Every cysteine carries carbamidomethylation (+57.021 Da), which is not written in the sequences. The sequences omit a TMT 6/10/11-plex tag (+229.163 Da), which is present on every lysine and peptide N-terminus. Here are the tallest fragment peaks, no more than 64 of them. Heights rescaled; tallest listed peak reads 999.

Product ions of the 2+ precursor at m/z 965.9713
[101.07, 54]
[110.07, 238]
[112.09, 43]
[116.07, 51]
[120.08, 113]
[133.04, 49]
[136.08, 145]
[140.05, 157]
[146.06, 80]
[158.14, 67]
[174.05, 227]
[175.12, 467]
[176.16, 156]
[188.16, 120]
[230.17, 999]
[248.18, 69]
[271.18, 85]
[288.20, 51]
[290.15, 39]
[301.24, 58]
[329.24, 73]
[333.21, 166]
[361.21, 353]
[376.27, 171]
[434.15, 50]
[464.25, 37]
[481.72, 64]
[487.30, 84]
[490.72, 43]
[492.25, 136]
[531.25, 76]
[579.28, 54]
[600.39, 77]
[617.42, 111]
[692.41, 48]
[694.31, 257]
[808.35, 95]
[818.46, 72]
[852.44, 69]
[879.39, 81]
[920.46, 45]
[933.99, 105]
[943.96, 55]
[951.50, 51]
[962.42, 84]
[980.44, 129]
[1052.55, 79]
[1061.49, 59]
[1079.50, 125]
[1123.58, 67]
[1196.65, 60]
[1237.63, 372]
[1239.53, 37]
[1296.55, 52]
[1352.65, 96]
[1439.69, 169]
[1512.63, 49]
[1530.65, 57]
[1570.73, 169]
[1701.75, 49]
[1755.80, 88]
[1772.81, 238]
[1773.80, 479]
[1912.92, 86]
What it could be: {"MMSDNATVCGFSILR": 0.99}
Chemical formula: C78[13C]4H136N21[15N]O25S3 | Monoisotopic mass: 1929.9314 Da | Error: -1.7 ppm | Bond coverage: 13 of 14 | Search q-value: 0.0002 | From protein: Enoyl reductase (ER) domain-containing protein (NEMVEDRAFT_v1g86996, A7RMP3) | Position in protein: 312-326 | Neutral mass: 1929.928 Da
Peak labels:
[101.07, 54] "?"
[110.07, 238] "?"
[112.09, 43] "imm. R-NH3"
[116.07, 51] "?"
[120.08, 113] "imm. F"
[133.04, 49] "imm. C(cam)"
[136.08, 145] "?"
[140.05, 157] "?"
[146.06, 80] "?"
[158.14, 67] "?"
[174.05, 227] "?"
[175.12, 467] "y(1)"
[176.16, 156] "?"
[188.16, 120] "?"
[230.17, 999] "intact tag"
[248.18, 69] "?"
[271.18, 85] "y(2)-NH3"
[288.20, 51] "y(2)"
[290.15, 39] "?"
[301.24, 58] "?"
[329.24, 73] "?"
[333.21, 166] "a(1)"
[361.21, 353] "b(1)"
[376.27, 171] "?"
[434.15, 50] "?"
[464.25, 37] "a(2)"
[481.72, 64] "?"
[487.30, 84] "?"
[490.72, 43] "?"
[492.25, 136] "b(2)"
[531.25, 76] "?"
[579.28, 54] "b(3)"
[600.39, 77] "?"
[617.42, 111] "?"
[692.41, 48] "y(6)"
[694.31, 257] "b(4)"
[808.35, 95] "b(5)"
[818.46, 72] "?"
[852.44, 69] "y(7)"
[879.39, 81] "b(6)"
[920.46, 45] "?"
[933.99, 105] "?"
[943.96, 55] "?"
[951.50, 51] "y(8)"
[962.42, 84] "b(7)-H2O"
[980.44, 129] "b(7)"
[1052.55, 79] "y(9)"
[1061.49, 59] "b(8)-H2O"
[1079.50, 125] "b(8)"
[1123.58, 67] "y(10)"
[1196.65, 60] "?"
[1237.63, 372] "y(11)"
[1239.53, 37] "b(9)"
[1296.55, 52] "b(10)"
[1352.65, 96] "y(12)"
[1439.69, 169] "y(13)"
[1512.63, 49] "b(12)-H2O"
[1530.65, 57] "b(12)"
[1570.73, 169] "y(14)"
[1701.75, 49] "?"
[1755.80, 88] "?"
[1772.81, 238] "?"
[1773.80, 479] "?"
[1912.92, 86] "?"

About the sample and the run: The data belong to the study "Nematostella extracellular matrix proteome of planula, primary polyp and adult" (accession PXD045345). Organism of origin: Nematostella vectensis. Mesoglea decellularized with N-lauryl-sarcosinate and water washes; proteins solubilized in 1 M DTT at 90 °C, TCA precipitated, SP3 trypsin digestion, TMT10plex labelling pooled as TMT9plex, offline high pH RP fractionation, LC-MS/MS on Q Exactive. Recorded for this sample: material: decellularized mesoglea (extracellular matrix). Enzyme used for proteolysis: trypsin. Note that the instrument was Q Exactive.